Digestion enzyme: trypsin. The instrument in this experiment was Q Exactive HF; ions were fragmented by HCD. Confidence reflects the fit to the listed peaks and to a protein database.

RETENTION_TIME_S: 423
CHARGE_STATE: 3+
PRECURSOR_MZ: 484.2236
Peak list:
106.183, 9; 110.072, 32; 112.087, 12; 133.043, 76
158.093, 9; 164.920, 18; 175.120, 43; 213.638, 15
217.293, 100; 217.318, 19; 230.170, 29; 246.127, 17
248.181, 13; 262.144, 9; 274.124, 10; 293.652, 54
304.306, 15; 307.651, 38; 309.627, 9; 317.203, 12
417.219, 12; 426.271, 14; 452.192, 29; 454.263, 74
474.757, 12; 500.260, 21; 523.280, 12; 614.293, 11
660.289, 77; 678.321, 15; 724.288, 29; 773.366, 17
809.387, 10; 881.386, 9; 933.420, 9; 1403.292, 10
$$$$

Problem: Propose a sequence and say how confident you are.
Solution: (tmt)-SHC(cam)IC(cam)M(ox)NQR (99%)

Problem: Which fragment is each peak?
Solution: 660.289 y5-CH4SO | 133.043 imm(C(cam)) | 454.263 b2 | 175.120 y1 | 307.651 b3++ | 110.072 imm(H) | 724.288 y5 | 230.170 tag ion | 500.260 y4-CH4SO | 426.271 a2 | 112.087 imm(R-NH3) | 317.203 b1 | 417.219 y3 | 614.293 b3 | 158.093 y1-NH3

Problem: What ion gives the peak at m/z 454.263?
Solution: m/z: 454.263 | Ion: b2 | Description: the first 2 residues (SH), charge 1+